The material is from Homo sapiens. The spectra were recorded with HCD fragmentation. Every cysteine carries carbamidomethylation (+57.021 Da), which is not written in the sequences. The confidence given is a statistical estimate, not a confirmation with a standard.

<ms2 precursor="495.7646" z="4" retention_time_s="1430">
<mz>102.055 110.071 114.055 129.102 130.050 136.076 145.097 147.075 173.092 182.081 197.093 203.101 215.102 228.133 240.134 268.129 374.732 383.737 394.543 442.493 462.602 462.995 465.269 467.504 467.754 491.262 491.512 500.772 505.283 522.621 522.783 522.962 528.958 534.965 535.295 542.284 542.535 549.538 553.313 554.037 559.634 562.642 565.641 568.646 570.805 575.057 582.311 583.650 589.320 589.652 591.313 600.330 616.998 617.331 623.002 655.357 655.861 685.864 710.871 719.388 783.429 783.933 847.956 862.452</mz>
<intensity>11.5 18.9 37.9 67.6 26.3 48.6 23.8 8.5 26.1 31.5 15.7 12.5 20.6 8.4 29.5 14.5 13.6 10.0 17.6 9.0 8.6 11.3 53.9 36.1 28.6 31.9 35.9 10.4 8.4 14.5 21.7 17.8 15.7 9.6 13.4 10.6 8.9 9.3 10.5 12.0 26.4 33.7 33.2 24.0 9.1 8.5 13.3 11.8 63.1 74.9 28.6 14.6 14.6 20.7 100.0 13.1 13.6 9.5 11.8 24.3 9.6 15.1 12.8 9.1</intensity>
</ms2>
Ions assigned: 102.055 [E immonium], 110.071 [H immonium], 114.055 [b1], 136.076 [Y immonium], 145.097 [TA-CO internal], 173.092 [TA internal], 182.081 [y1], 197.093 [b2-H2O], 215.102 [b2], 268.129 [b3-H2O], 394.543 [y10+++], 465.269 [y8++], 467.504 [y16++++], 467.754 [y16++++ M+1], 491.262 [precursor-H2O++++], 491.512 [precursor-NH3++++], 522.621 [y13+++], 522.783 [y9++], 565.641 [y14+++], 582.311 [y10-H2O++], 589.320 [y15+++], 589.652 [y15+++ M+1], 591.313 [y10++], 600.330 [b16+++], 623.002 [y16+++], 655.357 [y11++], 655.861 [y11++ M+1], 710.871 [y12-NH3++], 719.388 [y12++], 783.429 [y13++], 783.933 [y13++ M+1], 847.956 [y14++]
Suggested sequence: (ac)-ATAEKQKHDGRVKIGHY, 0.99
Mods: acetylation on the N-terminus
Molecular formula: C86H138N28O26
Calculated monoisotopic mass: 1979.0337 Da
Precursor error: -2.2 ppm
Source protein: 5'-AMP-activated protein kinase catalytic subunit alpha-1 (PRKAA1, Q13131)
Taxon: Homo sapiens
Measured neutral mass: 1979.029 Da
Order not shown by the fragments: G10-H16